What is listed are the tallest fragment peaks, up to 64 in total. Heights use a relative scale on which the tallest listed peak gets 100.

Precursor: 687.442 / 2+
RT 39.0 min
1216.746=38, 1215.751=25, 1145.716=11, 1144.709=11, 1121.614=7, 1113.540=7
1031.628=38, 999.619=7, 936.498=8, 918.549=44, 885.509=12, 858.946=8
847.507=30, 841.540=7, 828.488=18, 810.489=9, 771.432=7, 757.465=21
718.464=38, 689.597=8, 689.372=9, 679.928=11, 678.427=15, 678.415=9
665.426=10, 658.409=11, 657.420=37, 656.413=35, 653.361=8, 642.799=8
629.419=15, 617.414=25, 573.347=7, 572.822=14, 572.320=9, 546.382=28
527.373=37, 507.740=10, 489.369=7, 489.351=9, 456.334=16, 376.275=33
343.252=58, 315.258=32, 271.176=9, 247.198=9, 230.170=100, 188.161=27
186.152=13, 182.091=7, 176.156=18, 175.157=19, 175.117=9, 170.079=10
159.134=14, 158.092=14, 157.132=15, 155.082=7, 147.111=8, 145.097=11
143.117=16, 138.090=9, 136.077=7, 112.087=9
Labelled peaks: tag ion at 230.170; b1 at 343.252; y7 at 918.549; y8 at 1031.628; y5 at 718.464; b3 at 527.373; b4 at 656.413; y1 at 376.275; a1 at 315.258; y6 at 847.507; y3 at 546.382; y4 at 617.414; b5 at 757.465; b6 at 828.488; b2 at 456.334; parent-H2O^2+ at 678.427; b7 at 885.509; y2 at 489.351; b6-H2O at 810.489
Candidates, best first:
* (tmt)-IIAETAGLK(tmt) (prob. 0.99)
Formula: C57[13C]8H114N12[15N]2O17; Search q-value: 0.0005; Protein: Glycerol-3-phosphate acyltransferase (HaLaN_04126, A0A699YQM0); Residues: 316-324; Stretches of unproven order: none

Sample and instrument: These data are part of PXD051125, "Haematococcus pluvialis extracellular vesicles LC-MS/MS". The study profiles the proteins of extracellular vesicles isolated from the culture medium of the microalga Haematococcus pluvialis at three growth stages (green vegetative motile, green nonmotile, red nonmotile cyst), grown under high light and sodium acetate stress. Two biological replicates per stage were TMT-labelled, pooled, and fractionated by HPLC before LC-MS/MS. Sample conditions: organism: Haematococcus pluvialis; material: extracellular vesicles from culture medium; treatment: high light (350 µmol/m2/s) and sodium acetate (45 mM) stress; extract: exosome protein extraction kit, tryptic peptides; method: TMT labelling, HPLC fractionation, LC-MS/MS. Protease for the digest: trypsin.